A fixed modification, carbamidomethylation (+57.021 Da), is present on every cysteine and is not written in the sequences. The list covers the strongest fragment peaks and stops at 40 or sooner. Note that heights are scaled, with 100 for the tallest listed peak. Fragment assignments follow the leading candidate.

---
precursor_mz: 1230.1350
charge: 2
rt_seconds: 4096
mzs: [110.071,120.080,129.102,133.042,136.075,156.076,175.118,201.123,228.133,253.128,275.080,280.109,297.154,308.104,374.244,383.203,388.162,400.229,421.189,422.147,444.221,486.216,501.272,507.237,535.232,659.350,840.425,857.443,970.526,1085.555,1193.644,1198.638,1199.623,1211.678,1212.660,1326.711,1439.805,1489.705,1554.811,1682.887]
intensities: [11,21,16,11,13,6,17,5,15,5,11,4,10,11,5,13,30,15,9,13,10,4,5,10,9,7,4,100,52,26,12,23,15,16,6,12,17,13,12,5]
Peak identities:
y1 +R	175.118
y3 +PQ	400.229
y4 +T	501.272
y6 +GT	659.350
y8 +PT	857.443
y9 +I	970.526
y10 +D	1085.555
y11 +L	1198.638
y13 +LK	1439.805
y15 +QD	1682.887
b2 +LN	228.133
b3 +C	388.162
b4 +F	535.232
y3-NH3	383.203
y8-NH3	840.425
a4	507.237
internal NC	275.080
internal CF-CO	280.109
internal CF	308.104
internal CFL	421.189
internal NCF	422.147
internal LEQD	486.216
immonium F	120.080
immonium C(cam)	133.042
Ranking:
1) LNCFLEQDLKLDIPTGTTPQR (prob. 0.99)
Modified residues: only the fixed ones | Chemical formula: C107H175N29O35S | Calculated mass: 2458.2526 Da | Error: +1.2 ppm | Explained intensity: 72% | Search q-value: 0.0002 | Source protein: Kinesin-like protein KIF11 (KIF11, P52732) | Protein's organism: Homo sapiens | Order taken from the database: L1-N2, L5-E6, Q7-D8, L9-K10, P14-T15, G16-T17, P19-Q20

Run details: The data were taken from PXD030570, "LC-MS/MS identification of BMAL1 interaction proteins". Species of origin: Homo sapiens. Peptides were generated by digestion with trypsin. The instrument was Q Exactive, and the fragmentation method was HCD.